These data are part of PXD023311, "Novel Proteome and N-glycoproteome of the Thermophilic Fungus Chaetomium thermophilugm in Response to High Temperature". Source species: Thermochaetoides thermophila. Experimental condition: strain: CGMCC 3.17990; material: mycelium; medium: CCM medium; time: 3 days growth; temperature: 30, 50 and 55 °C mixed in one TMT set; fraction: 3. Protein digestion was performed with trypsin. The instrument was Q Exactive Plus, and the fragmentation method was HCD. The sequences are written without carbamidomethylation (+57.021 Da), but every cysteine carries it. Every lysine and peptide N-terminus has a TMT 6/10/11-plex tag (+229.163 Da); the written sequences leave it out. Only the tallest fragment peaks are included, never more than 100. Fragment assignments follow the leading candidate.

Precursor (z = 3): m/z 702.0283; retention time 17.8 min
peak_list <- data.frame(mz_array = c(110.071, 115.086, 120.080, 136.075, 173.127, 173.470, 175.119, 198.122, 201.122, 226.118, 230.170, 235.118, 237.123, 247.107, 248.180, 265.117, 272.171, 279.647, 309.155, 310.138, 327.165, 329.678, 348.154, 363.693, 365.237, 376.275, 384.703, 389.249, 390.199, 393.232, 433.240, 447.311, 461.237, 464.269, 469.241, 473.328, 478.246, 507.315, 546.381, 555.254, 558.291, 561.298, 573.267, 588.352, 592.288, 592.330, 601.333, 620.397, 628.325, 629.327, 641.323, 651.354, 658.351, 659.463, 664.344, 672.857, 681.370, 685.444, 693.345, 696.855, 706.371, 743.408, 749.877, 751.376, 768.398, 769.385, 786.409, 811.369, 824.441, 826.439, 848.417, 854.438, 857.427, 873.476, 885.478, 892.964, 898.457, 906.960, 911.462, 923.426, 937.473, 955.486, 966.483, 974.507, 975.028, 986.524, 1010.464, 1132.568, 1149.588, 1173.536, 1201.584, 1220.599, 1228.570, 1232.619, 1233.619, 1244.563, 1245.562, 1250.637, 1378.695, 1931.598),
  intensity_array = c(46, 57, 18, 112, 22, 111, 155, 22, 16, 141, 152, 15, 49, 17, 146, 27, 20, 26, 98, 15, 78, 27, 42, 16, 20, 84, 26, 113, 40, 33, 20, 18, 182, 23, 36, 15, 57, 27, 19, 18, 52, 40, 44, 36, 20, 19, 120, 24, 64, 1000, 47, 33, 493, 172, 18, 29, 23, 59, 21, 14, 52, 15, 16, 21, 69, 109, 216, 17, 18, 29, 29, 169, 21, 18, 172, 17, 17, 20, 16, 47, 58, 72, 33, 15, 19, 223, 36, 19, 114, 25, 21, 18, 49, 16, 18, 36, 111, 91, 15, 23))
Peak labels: 175.119 y1 +R, 389.249 y3 +TL, 561.298 y5 +GD, 658.351 y6 +P, 329.678 y6 2+, 786.409 y7 +Q, 885.478 y8 +V, 986.524 y9 +T, 1149.588 y10 +Y, 1250.637 y11 +T, 1378.695 y12 +Q, 390.199 b1 +C, 461.237 b2 +A, 558.291 b3 +P, 629.327 b4 +A, 854.438 b6 +PQ, 955.486 b7 +T, 641.323 y6-NH3, 768.398 y7-H2O, 769.385 y7-NH3, 384.703 y7-H2O 2+, 1132.568 y10-NH3, 1232.619 y11-H2O, 1233.619 y11-NH3, 937.473 b7-H2O, 1201.584 b9-H2O, 433.240 a2, 601.333 a4, 826.439 a6, 173.127 internal TV-CO, 198.122 internal PQ-CO, 201.122 internal TV, 226.118 internal PQ, 237.123 internal TY-CO, 247.107 internal TY-H2O, 265.117 internal TY, 309.155 internal PQT-H2O, 327.165 internal PQT, 136.075 imm. Y, 230.170 whole tag
Putative peptide: CAPAPQTYTVQPGDTLR
How sure: very strong
PTMs: only the fixed ones; Formula: C88[13C]4H147N24[15N]O29S; Cleavages seen: 14 of 16; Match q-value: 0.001; Protein match: LysM domain-containing protein (CTHT_0025200, G0S5W8); Protein positions: 214-230; Taxon: Chaetomium thermophilum; Neutral mass: 2103.063 Da